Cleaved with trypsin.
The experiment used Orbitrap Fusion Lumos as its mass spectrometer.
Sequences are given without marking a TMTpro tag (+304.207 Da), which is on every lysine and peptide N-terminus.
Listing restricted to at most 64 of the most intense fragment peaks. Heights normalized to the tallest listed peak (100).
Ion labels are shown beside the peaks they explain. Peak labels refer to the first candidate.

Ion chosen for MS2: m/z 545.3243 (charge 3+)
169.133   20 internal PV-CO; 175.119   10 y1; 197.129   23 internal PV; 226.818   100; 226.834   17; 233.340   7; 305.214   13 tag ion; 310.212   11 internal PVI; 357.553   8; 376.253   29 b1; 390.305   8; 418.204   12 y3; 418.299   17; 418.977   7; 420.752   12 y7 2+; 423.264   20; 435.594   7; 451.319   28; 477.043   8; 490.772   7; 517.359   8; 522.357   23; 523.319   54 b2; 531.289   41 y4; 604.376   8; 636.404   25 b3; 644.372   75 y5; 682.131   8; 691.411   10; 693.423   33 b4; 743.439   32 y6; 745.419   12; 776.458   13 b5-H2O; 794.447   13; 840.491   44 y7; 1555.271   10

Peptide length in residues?
A total of 12 residues.

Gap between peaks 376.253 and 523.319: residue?
The step is 147.066; phenylalanine (F) has residue mass 147.068 and matches it.

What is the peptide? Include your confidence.
AFLGTPVILQDR (high)

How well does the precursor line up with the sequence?
Computed m/z 545.3247, giving -0.8 ppm error.

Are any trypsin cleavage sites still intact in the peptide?
No, none.

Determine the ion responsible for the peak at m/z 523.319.
For m/z 523.319, the assignment is b2: the first 2 residues (AF), charge 1+.

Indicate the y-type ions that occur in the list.
y1, y3, y4, y5, y6 and y7.